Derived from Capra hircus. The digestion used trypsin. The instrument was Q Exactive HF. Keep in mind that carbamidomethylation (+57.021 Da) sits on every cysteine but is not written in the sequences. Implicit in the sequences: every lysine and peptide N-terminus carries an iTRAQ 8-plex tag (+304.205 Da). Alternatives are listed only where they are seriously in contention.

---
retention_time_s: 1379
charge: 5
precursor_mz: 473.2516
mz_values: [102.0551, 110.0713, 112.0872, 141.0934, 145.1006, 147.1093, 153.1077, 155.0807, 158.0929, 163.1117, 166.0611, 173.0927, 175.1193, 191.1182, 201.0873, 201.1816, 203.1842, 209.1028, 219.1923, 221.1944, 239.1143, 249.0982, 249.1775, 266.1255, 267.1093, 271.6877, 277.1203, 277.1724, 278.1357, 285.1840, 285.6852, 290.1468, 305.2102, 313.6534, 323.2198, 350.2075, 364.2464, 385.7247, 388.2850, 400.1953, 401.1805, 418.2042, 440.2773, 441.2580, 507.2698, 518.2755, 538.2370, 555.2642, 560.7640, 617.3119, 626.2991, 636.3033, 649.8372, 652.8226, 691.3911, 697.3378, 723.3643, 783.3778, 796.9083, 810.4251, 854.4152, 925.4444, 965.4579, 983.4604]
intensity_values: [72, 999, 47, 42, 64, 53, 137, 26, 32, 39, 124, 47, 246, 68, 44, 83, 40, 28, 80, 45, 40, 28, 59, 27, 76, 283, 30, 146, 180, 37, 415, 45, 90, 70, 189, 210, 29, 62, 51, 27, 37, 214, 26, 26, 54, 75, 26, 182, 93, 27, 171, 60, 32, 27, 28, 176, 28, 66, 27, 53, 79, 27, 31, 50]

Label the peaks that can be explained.
| m/z | ion |
|---|---|
| 110.0713 | immonium H |
| 175.1193 | y1 |
| 418.2042 | y3 |
| 555.2642 | y4 |
| 278.1357 | y4²⁺ |
| 697.3378 | y6 |
| 626.2991 | y5 |
| 305.2102 | whole tag |
| 267.1093 | internal HE |
| 518.2755 | b8³⁺ |
| 102.0551 | immonium E |
| 313.6534 | y5²⁺ |
| 810.4251 | y7 |
| 173.0927 | internal EA-CO |
| 112.0872 | immonium R-NH3 |
| 290.1468 | y2 |
| 201.0873 | internal EA |
| 239.1143 | internal HE-CO |
| 401.1805 | y3-NH3 |
| 158.0929 | y1-NH3 |
| 277.1203 | internal FE |
| 249.0982 | internal HE-H2O |
| 209.1028 | internal AH |
| 400.1953 | y3-H2O |
| 925.4444 | y8 |
| 266.1255 | internal HQ |
| 538.2370 | y4-NH3 |

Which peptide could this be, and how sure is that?
#1 KHEAFESDLAAHQDR, probability 99%

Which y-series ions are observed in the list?
y1, y2, y3, y4, y5, y6, y7 and y8.

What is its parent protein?
Actinin alpha 4 (ACTN4, A0A452E7A9), residues 455 to 469 (shared; other genes: 16).

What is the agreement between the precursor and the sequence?
We calculate m/z 473.2530, so the error is -3.0 ppm.